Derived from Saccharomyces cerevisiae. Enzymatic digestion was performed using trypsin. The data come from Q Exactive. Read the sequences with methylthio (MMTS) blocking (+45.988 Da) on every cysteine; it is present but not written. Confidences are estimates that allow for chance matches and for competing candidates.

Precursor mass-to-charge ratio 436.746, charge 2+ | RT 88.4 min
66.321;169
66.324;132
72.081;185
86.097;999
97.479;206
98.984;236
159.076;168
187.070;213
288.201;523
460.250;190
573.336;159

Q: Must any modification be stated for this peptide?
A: None.

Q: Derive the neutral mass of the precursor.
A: 871.477 Da, obtained as 2 × (m/z − 1.00728).

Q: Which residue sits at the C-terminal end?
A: That is arginine (R).

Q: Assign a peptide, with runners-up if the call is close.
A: DALLGDIR (secure)

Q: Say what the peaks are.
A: 86.10 -> L/I immonium | 159.08 -> a2 | 187.07 -> b2 | 288.20 -> y2 | 460.25 -> y4 | 573.34 -> y5

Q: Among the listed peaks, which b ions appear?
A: b2.